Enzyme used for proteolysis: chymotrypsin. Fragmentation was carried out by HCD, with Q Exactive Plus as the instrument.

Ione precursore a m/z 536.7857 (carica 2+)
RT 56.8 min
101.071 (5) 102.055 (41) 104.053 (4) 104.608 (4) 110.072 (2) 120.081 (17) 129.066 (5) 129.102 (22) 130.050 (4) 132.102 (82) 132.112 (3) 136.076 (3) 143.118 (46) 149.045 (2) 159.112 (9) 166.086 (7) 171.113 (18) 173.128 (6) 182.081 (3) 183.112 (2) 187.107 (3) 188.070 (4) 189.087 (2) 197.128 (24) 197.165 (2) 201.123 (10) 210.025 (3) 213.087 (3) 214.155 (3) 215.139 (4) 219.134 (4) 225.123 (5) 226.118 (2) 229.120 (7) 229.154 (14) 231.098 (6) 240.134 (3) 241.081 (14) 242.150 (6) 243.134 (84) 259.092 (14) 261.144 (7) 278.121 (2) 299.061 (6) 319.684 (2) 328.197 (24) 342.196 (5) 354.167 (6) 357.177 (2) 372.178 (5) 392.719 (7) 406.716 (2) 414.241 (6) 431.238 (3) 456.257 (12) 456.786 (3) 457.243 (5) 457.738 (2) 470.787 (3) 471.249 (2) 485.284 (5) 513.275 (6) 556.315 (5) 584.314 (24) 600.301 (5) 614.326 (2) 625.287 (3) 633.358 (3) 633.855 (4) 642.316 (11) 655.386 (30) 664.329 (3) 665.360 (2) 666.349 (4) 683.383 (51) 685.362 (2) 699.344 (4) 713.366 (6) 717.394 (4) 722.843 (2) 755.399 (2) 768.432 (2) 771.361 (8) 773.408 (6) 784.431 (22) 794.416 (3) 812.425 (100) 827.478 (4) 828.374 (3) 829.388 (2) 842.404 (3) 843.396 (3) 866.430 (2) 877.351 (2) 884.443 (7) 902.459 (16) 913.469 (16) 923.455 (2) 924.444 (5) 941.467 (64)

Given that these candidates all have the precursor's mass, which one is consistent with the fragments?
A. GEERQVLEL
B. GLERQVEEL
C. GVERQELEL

B, GLERQVEEL. A count of matched b and y ions gives 6 for A, 12 for B and 6 for C.

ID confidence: 99%
Ions assigned:
101.07: imm(Q)
102.06: imm(E)
132.10: y1
143.12: a2
171.11: b2
201.12: internal VE-28
229.12: internal VE
231.10: internal EE-28
241.08: internal EE-18
243.13: y2-18
259.09: internal EE
261.14: y2
342.20: b6^2
357.18: internal QVE
372.18: y3-18
406.72: b7^2
456.26: b4
471.25: y4-18
513.28: internal ERQV
584.31: b5
655.39: a6
683.38: b6
755.40: y6-18
773.41: y6
784.43: a7
794.42: b7-18
812.43: b7
884.44: y7-18
902.46: y7
913.47: a8
923.46: b8-18
924.44: b8-17
941.47: b8